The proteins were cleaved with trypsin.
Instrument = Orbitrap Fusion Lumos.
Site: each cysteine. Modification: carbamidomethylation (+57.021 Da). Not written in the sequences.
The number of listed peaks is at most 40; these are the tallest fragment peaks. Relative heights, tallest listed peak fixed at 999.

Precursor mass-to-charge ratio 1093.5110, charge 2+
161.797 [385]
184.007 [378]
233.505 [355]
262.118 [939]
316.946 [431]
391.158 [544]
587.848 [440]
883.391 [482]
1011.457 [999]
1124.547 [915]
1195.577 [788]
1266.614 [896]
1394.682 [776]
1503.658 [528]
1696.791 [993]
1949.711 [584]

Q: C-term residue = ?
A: Arginine [R].

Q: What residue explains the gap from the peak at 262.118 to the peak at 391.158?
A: gap=129.040; residue=glutamate (E); residue mass=129.043

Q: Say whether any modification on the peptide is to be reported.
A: None to report.

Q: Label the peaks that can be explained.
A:
- y7, 883.391
- y8, 1011.457
- y9, 1124.547
- y10, 1195.577
- y11, 1266.614
- y12, 1394.682
- y15, 1696.791
- b2, 262.118
- b3, 391.158

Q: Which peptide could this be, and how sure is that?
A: {"FNEVSSQQAAIQAYEDMVR": "99%"}

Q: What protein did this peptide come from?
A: Ferroptosis suppressor protein 1 (AIFM2, Q9BRQ8), residues 119 to 137.